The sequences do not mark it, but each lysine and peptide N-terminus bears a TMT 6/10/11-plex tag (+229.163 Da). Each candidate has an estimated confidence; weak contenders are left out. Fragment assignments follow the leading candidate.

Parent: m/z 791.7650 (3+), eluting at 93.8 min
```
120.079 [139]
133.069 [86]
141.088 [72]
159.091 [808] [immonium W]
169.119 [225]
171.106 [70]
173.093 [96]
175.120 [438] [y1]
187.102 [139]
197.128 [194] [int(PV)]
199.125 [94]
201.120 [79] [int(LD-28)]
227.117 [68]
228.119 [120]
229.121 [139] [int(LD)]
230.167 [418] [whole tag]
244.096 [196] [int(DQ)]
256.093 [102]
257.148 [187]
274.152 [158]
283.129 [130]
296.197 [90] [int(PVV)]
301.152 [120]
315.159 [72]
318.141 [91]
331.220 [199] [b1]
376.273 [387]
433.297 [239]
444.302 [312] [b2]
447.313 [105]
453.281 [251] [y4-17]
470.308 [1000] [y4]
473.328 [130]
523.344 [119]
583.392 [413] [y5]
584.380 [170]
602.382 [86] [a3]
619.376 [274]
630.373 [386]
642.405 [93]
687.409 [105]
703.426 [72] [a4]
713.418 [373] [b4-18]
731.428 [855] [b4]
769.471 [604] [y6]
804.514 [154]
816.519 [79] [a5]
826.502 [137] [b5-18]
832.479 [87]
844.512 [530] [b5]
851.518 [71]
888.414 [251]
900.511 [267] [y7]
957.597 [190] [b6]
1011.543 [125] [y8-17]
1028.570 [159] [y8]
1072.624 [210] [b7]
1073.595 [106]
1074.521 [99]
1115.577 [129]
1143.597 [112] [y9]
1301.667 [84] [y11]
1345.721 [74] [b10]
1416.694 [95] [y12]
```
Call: TLWTILDGTDQMWLPVVR
Match probability: 0.99
Mods: only the fixed ones; Formula: C107[13C]4H174N25[15N]O29S; Calculated mass: 2372.2765 Da; Precursor error: -1.4 ppm; Matched intensity: 64%; Species: Equus caballus

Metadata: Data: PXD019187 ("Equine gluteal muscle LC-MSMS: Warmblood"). Organism: Equus caballus. Recorded for this sample: strain: Warmblood; material: gluteus medius muscle; mixed groups: myofibrillar myopathy and control horses in one TMT10 set; extract: RIPA buffer protein extract, tryptic peptides. Protein cleavage by trypsin. Instrument = Q Exactive HF.